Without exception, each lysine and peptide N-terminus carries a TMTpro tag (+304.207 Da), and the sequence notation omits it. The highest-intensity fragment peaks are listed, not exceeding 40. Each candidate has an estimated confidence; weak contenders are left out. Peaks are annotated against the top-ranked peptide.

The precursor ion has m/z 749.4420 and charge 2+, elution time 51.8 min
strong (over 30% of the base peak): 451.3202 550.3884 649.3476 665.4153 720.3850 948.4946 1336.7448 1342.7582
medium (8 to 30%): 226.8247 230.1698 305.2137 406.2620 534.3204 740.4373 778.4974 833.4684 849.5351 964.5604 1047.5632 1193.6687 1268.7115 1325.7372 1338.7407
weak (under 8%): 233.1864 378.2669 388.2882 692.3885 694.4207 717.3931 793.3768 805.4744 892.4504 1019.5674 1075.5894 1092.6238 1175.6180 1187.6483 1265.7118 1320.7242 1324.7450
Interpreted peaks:
305.2137 tag ion
378.2669 a1
406.2620 b1
451.3202 y1
534.3204 b2
550.3884 y2
649.3476 b3
665.4153 y3
692.3885 a4
720.3850 b4
740.4373 parent-H2O 2+
778.4974 y4
805.4744 a5
833.4684 b5
849.5351 y5
948.4946 b6
964.5604 y6
1019.5674 a7
1047.5632 b7
1075.5894 y7-NH3
1092.6238 y7
Top hit: TQDAIDVK
Estimated confidence: near certain
Mods: only the fixed ones
Elemental formula: C53[13C]14H114N12[15N]4O21
Calculated mass: 1496.8696 Da
Mass error: -0.1 ppm
Intensity explained: 63%
Cleavages seen: 7 of 7
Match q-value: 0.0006
Observed mass: 1496.869 Da
Order not fixed by the main ion series: none

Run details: Peptides were produced with trypsin as the protease. Measurements were performed with Orbitrap Fusion Lumos as the instrument.